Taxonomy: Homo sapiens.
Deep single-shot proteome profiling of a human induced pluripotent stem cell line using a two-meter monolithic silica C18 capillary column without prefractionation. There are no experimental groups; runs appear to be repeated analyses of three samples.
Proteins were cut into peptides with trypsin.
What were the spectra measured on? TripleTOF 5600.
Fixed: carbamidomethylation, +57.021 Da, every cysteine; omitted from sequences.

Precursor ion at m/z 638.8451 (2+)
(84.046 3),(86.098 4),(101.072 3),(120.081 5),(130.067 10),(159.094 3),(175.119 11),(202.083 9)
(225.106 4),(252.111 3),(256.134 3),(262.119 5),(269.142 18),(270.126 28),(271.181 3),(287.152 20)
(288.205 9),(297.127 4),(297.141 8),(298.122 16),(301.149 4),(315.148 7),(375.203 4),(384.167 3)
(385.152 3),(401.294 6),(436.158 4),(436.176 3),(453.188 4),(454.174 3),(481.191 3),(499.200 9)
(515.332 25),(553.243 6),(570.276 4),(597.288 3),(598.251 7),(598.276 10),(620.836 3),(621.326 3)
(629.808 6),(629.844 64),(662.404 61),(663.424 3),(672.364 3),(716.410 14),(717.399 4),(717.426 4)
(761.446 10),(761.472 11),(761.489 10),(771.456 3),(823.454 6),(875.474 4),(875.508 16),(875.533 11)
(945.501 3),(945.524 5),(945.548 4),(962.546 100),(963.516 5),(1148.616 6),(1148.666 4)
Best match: QWSNVFNILR
Conf.: secure, 99%
Mods: none; Formula: C59H89N17O15; Calculated mass: 1275.6724 Da; Precursor mass error: +2.5 ppm; Intensity explained: 64%; Cleavages seen: 9 of 9; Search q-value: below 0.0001; Protein: LINE-1 type transposase domain-containing protein 1 (L1TD1, Q5T7N2); Protein positions: 259-268; Protein's organism: Homo sapiens; Residues whose order the peaks leave open: none
Peak annotations: y8 = 962.546, precursor-18^2 = 629.844, y5 = 662.404, y4 = 515.332, a2 = 287.152, y7 = 875.508, b2-17 = 298.122, y1 = 175.119, y6 = 761.472, y2 = 288.205, b4-17 = 499.200, int(SN) = 202.083, b2 = 315.148, y3 = 401.294, y9 = 1148.616, int(FN) = 262.119, immonium F = 120.081, y8-17 = 945.524, immonium L/I = 86.098, int(FNI) = 375.203, a1 = 101.072, b5-18 = 597.288, b3-17 = 385.152, immonium W = 159.094, y2-17 = 271.181, b3-18 = 384.167